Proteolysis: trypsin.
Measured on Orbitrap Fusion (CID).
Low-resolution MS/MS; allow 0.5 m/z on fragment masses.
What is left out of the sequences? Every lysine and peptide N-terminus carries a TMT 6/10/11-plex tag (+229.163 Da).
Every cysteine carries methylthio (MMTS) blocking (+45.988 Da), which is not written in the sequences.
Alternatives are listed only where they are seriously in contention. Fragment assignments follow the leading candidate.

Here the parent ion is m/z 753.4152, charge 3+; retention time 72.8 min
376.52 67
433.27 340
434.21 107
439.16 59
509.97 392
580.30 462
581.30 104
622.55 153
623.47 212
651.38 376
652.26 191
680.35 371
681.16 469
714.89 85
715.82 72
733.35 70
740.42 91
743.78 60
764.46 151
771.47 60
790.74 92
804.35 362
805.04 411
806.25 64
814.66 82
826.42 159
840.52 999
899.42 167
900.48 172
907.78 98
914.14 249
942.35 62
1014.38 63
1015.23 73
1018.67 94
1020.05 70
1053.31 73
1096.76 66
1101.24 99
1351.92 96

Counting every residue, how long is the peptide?
Peptide length = 14 residues.

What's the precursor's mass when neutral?
(m/z − 1.00728) × 3 = 2257.224 Da.

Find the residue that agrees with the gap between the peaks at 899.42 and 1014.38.
The residue matching the gap of 114.96 is aspartate (D), residue mass 115.03.

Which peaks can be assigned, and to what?
433.27  y2 +GK
580.30  y3 +F
651.38  y4 +A
899.42  y6 +CV
1014.38  y7 +D
1018.67  b5
509.97  b5^2+
680.35  b8^2+ +PED
804.35  b10^2+ +CV
733.35  y5-NH3
434.21  y2 iso1
581.30  y3 iso1
652.26  y4 iso1

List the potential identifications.
KVFANPEDCVAFGK
Match probability: 0.99

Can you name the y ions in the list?
y2, y3, y4, y6 and y7.